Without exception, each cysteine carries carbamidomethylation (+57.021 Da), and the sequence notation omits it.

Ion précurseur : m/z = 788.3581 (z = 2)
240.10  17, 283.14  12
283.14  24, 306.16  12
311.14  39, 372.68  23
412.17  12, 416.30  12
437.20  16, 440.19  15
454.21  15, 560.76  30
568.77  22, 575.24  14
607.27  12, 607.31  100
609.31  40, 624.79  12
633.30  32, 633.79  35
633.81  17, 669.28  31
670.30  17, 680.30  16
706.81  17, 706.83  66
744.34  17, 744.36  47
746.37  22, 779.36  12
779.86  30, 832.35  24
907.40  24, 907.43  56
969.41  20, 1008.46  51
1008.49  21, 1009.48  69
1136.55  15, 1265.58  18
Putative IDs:
1. YFEQTYHGLMMR (99%)
Modifications: none | Chemical formula: C71H102N18O19S2 | Theoretical neutral mass: 1574.7010 Da | Precursor error: +0.4 ppm | Backbone bonds with an ion: 9 of 11 | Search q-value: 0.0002 | From protein: Aspartate carbamoyltransferase (pyrB, A0ABY6HQW9) | Taxon: Candidatus Lokiarchaeum | Order taken from the database: G8-L9, M11-R12
Fragment annotation: 306.16: y2, 437.20: y3, 607.31: y5, 744.36: y6, 372.68: y6^2+, 907.43: y7, 454.21: y7^2+, 1008.46: y8, 1136.55: y9, 568.77: y9^2+, 1265.58: y10, 633.30: y10^2+, 706.83: y11^2+, 311.14: b2, 440.19: b3, 669.28: b5, 832.35: b6, 969.41: b7, 283.14: a2, 779.36: precursor-18^2+, 779.86: precursor-17^2+, 633.79: y10^2+ isotope

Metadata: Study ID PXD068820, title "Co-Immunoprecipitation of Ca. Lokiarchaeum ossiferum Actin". Organism: Candidatus Lokiarchaeum ossiferum. Sample details: material: formaldehyde-crosslinked cell lysate; treatment: anti-Lokiactin antibody pull-down; extract: immunoprecipitation, on-bead digest. enzyme=trypsin. For these measurements the instrument was timsTOF HT.